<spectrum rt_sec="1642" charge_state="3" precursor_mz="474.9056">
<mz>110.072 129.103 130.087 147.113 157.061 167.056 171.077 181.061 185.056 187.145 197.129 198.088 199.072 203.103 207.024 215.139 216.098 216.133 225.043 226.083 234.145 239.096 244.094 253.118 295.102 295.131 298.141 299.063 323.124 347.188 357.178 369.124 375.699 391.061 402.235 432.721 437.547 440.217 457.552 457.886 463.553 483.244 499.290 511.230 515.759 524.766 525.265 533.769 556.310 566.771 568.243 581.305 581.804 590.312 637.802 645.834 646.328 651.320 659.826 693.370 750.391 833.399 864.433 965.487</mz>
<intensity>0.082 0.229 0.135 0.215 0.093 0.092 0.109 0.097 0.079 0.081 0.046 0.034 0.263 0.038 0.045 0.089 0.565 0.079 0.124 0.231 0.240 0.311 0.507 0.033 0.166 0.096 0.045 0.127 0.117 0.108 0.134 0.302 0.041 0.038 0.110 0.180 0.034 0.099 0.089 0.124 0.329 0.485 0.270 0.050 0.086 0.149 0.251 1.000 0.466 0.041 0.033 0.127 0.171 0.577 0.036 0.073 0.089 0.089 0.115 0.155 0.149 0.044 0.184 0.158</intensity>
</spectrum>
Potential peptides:
  NELTTNGHGPPASK 0.99
PTMs: none | Calculated monoisotopic mass: 1421.6899 Da | Precursor error: +3.6 ppm | Matched intensity: 66% | Organism: Homo sapiens | Residues whose order the peaks leave open: N1-E2, P11-A12
Ion assignments:
110.07 immonium H
129.10 y1-H2O
130.09 y1-NH3
147.11 y1
187.15 LT-CO internal
197.13 LT-H2O internal
203.10 TT internal
215.14 LT internal
216.10 a2
216.13 y2-H2O
226.08 b2-H2O
234.15 y2
244.09 b2
347.19 y7^2
357.18 b3
375.70 y8^2
402.24 y4
432.72 y9^2
440.22 b4-H2O
483.24 y10^2
499.29 y5
524.77 y11-H2O^2
533.77 y11^2
556.31 y6
581.31 y12-H2O^2
581.80 y12-H2O^2+i
590.31 y12^2
693.37 y7
750.39 y8
864.43 y9
965.49 y10

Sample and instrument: In terms of species, the sample is from Homo sapiens. The fragmentation method was HCD.